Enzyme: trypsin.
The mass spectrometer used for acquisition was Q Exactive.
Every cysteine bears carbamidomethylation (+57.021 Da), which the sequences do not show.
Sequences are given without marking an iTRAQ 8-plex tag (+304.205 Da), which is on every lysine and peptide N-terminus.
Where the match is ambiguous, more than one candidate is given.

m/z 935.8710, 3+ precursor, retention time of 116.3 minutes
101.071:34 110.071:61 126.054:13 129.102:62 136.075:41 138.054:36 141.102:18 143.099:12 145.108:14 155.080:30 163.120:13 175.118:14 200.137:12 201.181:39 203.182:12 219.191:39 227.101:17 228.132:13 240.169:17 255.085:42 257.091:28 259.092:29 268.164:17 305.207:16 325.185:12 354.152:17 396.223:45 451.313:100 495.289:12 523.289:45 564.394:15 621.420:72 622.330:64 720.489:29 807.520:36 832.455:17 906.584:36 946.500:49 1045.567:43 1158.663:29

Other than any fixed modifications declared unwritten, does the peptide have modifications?
No modifications to list.

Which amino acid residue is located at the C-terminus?
Lysine (K)

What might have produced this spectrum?
#1 DTTPLNVLCSPGIQVVSVGIK, 99%

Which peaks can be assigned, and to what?
451.313  y1
621.420  y3
622.330  b3
946.500  b6
396.223  internal PGIQ
1045.567  b7
906.584  y6
807.520  y5
101.071  immonium Q
720.489  y4
1158.663  b8
832.455  b5
268.164  internal PGI
305.207  tag ion
564.394  y2
495.289  internal PGIQV
325.185  internal PLN

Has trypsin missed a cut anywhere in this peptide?
No, none.

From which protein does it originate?
Collagen alpha-1(VI) chain (COL6A1, P12109), residues 737 to 757.

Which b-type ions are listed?
b3, b5, b6, b7 and b8.